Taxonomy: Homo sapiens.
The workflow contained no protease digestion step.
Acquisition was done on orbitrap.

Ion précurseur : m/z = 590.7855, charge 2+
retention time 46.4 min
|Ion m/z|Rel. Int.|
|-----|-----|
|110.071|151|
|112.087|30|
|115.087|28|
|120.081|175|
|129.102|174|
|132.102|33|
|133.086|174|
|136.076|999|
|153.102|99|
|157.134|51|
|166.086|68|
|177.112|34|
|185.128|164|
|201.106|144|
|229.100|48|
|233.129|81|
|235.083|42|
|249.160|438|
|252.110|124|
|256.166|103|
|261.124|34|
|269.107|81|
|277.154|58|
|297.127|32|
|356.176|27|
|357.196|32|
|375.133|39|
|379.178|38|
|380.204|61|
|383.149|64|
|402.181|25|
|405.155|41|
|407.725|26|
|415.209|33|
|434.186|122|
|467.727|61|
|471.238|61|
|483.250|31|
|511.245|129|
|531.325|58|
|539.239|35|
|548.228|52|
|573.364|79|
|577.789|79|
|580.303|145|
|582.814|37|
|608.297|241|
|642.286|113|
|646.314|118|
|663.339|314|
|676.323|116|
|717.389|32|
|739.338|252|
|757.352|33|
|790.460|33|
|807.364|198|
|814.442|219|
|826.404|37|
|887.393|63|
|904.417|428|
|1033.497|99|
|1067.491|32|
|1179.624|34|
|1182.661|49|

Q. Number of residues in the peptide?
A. A total of 9 residues.

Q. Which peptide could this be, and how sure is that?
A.
* IYPMKNHMF, 99%

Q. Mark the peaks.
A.
- 110.071: immonium H
- 120.081: immonium F
- 136.076: immonium Y
- 166.086: y1
- 201.106: internal-PM-CO
- 229.100: internal-PM
- 233.129: internal-YP-CO
- 249.160: a2
- 252.110: internal-NH
- 261.124: internal-YP
- 269.107: internal-HM
- 277.154: b2
- 297.127: y2
- 357.196: internal-PMK
- 380.204: internal-KNH
- 383.149: internal-NHM
- 434.186: y3
- 471.238: internal-PMKN
- 511.245: internal-MKNH
- 548.228: y4
- 608.297: internal-PMKNH
- 676.323: y5
- 739.338: internal-PMKNHM
- 807.364: y6
- 887.393: y7-NH3
- 904.417: y7

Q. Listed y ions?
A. y1, y2, y3, y4, y5, y6 and y7.